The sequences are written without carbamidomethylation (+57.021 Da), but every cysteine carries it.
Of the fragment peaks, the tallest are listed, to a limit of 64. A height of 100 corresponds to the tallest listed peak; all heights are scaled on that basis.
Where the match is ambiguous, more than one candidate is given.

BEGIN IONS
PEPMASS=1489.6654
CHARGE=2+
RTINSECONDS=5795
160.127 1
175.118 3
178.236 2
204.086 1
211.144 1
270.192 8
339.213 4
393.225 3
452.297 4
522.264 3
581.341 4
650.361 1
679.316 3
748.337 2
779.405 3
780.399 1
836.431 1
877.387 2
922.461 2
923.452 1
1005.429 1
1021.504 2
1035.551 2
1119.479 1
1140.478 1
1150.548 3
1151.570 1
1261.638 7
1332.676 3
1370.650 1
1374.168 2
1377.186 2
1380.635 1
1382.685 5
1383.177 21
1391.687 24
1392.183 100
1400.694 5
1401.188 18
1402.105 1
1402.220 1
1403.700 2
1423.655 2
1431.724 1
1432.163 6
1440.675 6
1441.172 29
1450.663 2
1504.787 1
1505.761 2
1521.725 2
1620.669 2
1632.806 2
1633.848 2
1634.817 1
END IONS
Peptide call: RLS(ph)LES(ph)EGANEGATAAPELSALEEAFR [0.99]
Mods: phosphorylation on S3 and phosphorylation on S6; Calculated monoisotopic mass: 2977.3107 Da; Precursor mass error: +1.8 ppm; Explained intensity: 21%; Protein: Tubulin polymerization-promoting protein (Tppp, Q7TQD2); Protein positions: 29-55; Observed mass: 2977.316 Da; Order taken from the database: R1-L2, S3-E5, S6-E11, G12-T14, P17-E18, S20-E23, A25-F26
Ions assigned:
ion	m/z
b2	270.192
y11	1261.638
precursor-H3PO4^2+	1440.675
b3-H3PO4	339.213
b4-H3PO4	452.297
b5-H3PO4	581.341
y1	175.118
y3	393.225
y4	522.264
y12	1332.676
b5	679.316
y15-H2O^2+	779.405
b7-H3PO4	877.387
b6-H3PO4	748.337
y8	922.461
y16	1632.806
y9	1035.551
y13	1403.700
b9-H3PO4	1005.429
b10-H3PO4	1119.479

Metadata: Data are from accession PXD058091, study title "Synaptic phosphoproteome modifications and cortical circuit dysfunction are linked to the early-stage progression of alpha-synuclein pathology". The sample material stems from Mus musculus. Conditions of this sample: strain: C57; material: sensorimotor cortex homogenate; treatment: alpha-synuclein preformed fibrils; time: 3 months post-injection; extract: phosphopeptide enrichment (PolyMAC). Protease: trypsin. Mass spectrometer: Orbitrap Fusion Lumos. Fragmentation method: HCD.